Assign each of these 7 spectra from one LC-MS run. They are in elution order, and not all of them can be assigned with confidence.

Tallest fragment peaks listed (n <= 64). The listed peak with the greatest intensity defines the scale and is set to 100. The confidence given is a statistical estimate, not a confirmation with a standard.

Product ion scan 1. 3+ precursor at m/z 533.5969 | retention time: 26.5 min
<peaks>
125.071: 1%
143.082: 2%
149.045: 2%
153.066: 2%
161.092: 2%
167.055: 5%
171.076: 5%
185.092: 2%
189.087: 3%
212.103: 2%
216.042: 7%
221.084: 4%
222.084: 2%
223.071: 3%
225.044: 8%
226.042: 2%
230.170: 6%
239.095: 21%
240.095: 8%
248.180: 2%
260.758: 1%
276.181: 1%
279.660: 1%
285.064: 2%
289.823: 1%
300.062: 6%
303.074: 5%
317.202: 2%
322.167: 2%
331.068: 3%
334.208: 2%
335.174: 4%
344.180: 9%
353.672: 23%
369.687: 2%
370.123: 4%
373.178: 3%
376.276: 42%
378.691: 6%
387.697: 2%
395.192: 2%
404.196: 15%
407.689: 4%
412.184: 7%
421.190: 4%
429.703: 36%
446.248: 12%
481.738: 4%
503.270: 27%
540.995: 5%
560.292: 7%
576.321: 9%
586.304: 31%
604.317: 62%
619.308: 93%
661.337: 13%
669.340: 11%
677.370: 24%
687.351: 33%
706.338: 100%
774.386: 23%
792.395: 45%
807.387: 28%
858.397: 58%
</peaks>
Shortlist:
* [+229.1629]-SEGTTSTSY[+79.9663]K[+229.1629] 99%
Modified residues: a TMT 6/10/11-plex tag on the N-terminus, phosphorylation on Y9 and a TMT 6/10/11-plex tag on K10
Calculated monoisotopic mass: 1597.7642 Da
Error: +2.9 ppm
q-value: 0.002
Annotation: 376.276 y1, 619.308 y2, 706.338 y3, 353.672 y3 2+, 807.387 y4, 404.196 y4 2+, 317.202 b1, 446.248 b2, 503.270 b3, 604.317 b4, 792.395 b6, 395.192 y4-H2O 2+, 586.304 b4-H2O, 687.351 b5-H2O, 774.386 b6-H2O, 576.321 a4, 161.092 int(TS-CO), 171.076 int(TS-H2O), 189.087 int(TS), 303.074 int(SY[+79.9663]-CO), 331.068 int(SY[+79.9663]), 216.042 imm(Y(ph)), 230.170 whole tag

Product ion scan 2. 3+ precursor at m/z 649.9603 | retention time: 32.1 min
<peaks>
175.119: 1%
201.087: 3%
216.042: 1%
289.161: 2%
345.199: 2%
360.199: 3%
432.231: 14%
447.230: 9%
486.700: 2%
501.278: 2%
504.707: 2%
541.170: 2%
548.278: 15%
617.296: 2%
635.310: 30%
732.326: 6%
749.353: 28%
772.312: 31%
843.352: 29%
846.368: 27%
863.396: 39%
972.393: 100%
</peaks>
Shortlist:
* [+229.1629]-DSPY[+79.9663]AEINNSTSANR 98%
Modified residues: a TMT 6/10/11-plex tag on the N-terminus and phosphorylation on Y4
Calculated monoisotopic mass: 1946.8574 Da
Error: +0.9 ppm
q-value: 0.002
Annotation: 175.119 y1, 289.161 y2, 360.199 y3, 447.230 y4, 548.278 y5, 635.310 y6, 749.353 y7, 863.396 y8, 345.199 b1, 432.231 b2, 772.312 b4, 843.352 b5, 972.393 b6, 732.326 y7-NH3, 846.368 y8-NH3, 617.296 prec-H3PO4 3+, 201.087 int(AE), 541.170 int(PY[+79.9663]AE), 216.042 imm(Y(ph))

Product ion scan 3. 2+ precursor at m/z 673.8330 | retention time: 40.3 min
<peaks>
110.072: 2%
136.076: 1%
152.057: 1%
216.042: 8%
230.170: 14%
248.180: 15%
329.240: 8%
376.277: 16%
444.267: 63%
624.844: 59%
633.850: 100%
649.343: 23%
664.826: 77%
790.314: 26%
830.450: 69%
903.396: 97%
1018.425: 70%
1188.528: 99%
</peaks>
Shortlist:
* [+229.1629]-VDLGSEVY[+79.9663]R 99%
Modified residues: a TMT 6/10/11-plex tag on the N-terminus and phosphorylation on Y8
Calculated monoisotopic mass: 1345.6482 Da
Error: +2.4 ppm
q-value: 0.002
Annotation: 790.314 y6, 903.396 y7, 1018.425 y8, 329.240 b1, 444.267 b2, 830.450 b6, 624.844 prec-H3PO4 2+, 664.826 prec-H2O 2+, 136.076 imm(Y), 216.042 imm(Y(ph)), 230.170 whole tag

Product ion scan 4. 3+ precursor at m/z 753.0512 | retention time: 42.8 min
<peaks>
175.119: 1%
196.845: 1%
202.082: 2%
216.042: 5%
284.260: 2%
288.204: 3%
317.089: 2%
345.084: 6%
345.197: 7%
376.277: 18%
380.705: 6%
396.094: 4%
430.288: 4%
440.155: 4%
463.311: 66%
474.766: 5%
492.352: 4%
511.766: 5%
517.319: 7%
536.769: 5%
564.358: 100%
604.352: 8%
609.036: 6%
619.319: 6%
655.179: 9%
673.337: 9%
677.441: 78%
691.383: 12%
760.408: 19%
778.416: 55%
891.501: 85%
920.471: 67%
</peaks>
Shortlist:
* [+229.1629]-SLSSSSIGSNSTY[+79.9663]LTSK[+229.1629] 65%
* [+229.1629]-SLSSSSIGSNS[+79.9663]TYLTSK[+229.1629] 15%
* [+229.1629]-SLSSSSIGS[+79.9663]NSTYLTSK[+229.1629] 10%
* [+229.1629]-SLSSSSIGSNST[+79.9663]YLTSK[+229.1629] 10%
The doubt is over which residue is modified.
Annotation for the leading candidate: 376.277 y1, 463.311 y2, 564.358 y3, 677.441 y4, 920.471 y5, 430.288 b2, 517.319 b3, 604.352 b4, 691.383 b5, 778.416 b6, 891.501 b7, 760.408 b6-H2O, 202.082 int(SN), 317.089 int(TY[+79.9663]-CO), 345.084 int(TY[+79.9663]), 216.042 imm(Y(ph))

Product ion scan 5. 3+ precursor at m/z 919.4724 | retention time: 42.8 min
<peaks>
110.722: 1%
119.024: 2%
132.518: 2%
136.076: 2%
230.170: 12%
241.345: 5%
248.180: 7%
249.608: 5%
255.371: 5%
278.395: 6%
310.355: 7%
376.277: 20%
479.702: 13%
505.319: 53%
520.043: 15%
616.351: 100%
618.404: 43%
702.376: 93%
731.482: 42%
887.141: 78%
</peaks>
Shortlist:
* [+229.1629]-TTK[+229.1629]TPEDGDY[+79.9663]SYEIIEK[+229.1629] 50%
* [+229.1629]-TTK[+229.1629]TPEDGDYSY[+79.9663]EIIEK[+229.1629] 25%
* [+229.1629]-TTK[+229.1629]TPEDGDYS[+79.9663]YEIIEK[+229.1629] 10%
The doubt is over which residue is modified.
Annotation for the leading candidate: 376.277 y1, 505.319 y2, 618.404 y3, 731.482 y4, 616.351 b7 2+, 702.376 b9 2+, 136.076 imm(Y), 230.170 whole tag

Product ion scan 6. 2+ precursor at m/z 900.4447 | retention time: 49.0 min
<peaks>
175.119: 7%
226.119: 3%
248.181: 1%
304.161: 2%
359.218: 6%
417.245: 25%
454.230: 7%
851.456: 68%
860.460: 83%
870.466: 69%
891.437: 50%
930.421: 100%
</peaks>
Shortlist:
* [+229.1629]-EGY[+79.9663]SALPQLDIER 90%
Modified residues: a TMT 6/10/11-plex tag on the N-terminus and phosphorylation on Y3
Calculated monoisotopic mass: 1798.8705 Da
Error: +2.4 ppm
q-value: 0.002
Annotation: 175.119 y1, 304.161 y2, 417.245 y3, 870.466 y7, 930.421 b6, 851.456 prec-H3PO4 2+, 891.437 prec-H2O 2+, 226.119 int(PQ), 454.230 int(PQLD)

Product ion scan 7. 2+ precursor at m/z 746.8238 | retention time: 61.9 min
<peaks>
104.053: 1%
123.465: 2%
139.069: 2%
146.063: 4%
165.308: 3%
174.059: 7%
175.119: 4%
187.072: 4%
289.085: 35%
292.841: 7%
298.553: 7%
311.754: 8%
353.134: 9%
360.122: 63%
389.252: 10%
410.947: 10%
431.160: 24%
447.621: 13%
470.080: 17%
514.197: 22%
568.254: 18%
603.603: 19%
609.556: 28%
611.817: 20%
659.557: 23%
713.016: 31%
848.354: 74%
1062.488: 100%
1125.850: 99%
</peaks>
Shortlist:
* [+42.0106]-MDAATLTY[+79.9663]DTLR 98%
Modified residues: acetylation on the N-terminus and phosphorylation on Y8
Calculated monoisotopic mass: 1491.6317 Da
Error: +0.9 ppm
Annotation: 175.119 y1, 389.252 y3, 848.354 y6, 1062.488 y8, 174.059 b1, 289.085 b2, 360.122 b3, 431.160 b4, 514.197 b5-H2O, 146.063 a1, 187.072 int(DA), 104.053 imm(M)

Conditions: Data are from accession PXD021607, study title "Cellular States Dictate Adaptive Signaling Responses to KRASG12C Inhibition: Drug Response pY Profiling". The sample was obtained from Homo sapiens. Conditions of this sample: material: KRAS G12C lung cancer cell lines; genotype: KRAS G12C; extract: phosphotyrosine peptide enrichment (anti-pY-1000 and IMAC). enzyme=trypsin. Spectrometer: Q Exactive.